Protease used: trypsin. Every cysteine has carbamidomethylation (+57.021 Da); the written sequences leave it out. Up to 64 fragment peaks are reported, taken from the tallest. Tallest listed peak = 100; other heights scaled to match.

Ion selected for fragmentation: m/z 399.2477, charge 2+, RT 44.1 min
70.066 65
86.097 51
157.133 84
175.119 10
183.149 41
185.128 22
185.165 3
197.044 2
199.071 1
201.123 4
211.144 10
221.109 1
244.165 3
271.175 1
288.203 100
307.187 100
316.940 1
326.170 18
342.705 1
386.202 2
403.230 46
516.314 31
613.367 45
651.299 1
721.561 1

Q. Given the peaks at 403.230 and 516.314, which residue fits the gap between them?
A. The spacing comes out at 113.084. That corresponds to leucine or isoleucine (L/I), residue mass 113.084.

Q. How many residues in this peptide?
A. It has 7 residues.

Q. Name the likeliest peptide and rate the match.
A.
* ALPIDIR | very high

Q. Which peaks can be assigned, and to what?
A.
  70.066 imm P
  86.097 imm L/I
  157.133 a2+
  175.119 y1+
  183.149 int. LP-CO
  185.128 b2+
  211.144 int. LP
  271.175 y2-NH3+
  288.203 y2+
  307.187 y5++
  326.170 int. PID
  386.202 y3-NH3+
  403.230 y3+
  516.314 y4+
  613.367 y5+

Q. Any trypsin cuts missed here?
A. The peptide contains none.

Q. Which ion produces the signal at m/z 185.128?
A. The signal at m/z 185.128 corresponds to b2+, namely the first 2 residues (AL), charge 1+.

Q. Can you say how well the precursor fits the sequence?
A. Theory gives m/z 399.2476; the error is then +0.2 ppm.

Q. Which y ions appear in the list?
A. y1, y2, y3, y4 and y5.